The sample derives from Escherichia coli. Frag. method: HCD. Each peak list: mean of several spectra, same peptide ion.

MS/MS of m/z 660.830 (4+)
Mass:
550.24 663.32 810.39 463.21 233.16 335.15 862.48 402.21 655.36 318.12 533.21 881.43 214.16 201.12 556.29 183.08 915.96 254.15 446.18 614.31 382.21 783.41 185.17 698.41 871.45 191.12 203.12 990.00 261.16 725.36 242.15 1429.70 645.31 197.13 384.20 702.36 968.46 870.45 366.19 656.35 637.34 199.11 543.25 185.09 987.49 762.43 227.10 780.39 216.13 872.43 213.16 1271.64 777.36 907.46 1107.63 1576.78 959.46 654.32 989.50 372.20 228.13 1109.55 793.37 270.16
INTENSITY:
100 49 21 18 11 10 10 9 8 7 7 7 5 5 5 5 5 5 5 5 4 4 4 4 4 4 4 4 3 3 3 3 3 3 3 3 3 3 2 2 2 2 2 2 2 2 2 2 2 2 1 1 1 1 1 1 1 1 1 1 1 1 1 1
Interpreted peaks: [(335.15, "y2"), (463.21, "y3"), (550.24, "y4"), (663.32, "y5"), (810.39, "y6"), (881.43, "y7"), (968.46, "y8"), (216.13, "b2"), (402.21, "b3"), (556.29, "b5"), (655.36, "b6"), (783.41, "b7"), (870.45, "b8"), (780.39, "b14 2+"), (915.96, "b17 2+"), (989.50, "b18 2+"), (318.12, "y2-NH3"), (446.18, "y3-NH3"), (533.21, "y4-NH3"), (645.31, "y5-H2O"), (793.37, "y6-NH3"), (199.11, "b2-NH3"), (384.20, "b3-H2O"), (637.34, "b6-H2O"), (871.45, "b16-H2O 2+"), (907.46, "b17-NH3 2+"), (201.12, "LS internal"), (228.13, "VQ internal"), (233.16, "FL-CO internal"), (254.15, "PGV internal"), (261.16, "FL internal"), (382.21, "PGVQ internal"), (656.35, "b6 M+1")]
Suggested sequence: KSWPGVQSFAGREELSAFLSQC[Carbamidomethyl]R
Estimated confidence: 0.99
Not ruled out: none
Modified residues: carbamidomethylation on C22; Formula: C116H178N34O35S; Calculated monoisotopic mass: 2639.2915 Da; Backbone bonds with an ion: 14 of 22; Protein match: Glyoxylate/hydroxypyruvate reductase A (ghrA, P75913); Residues: 170-192; Organism: Escherichia coli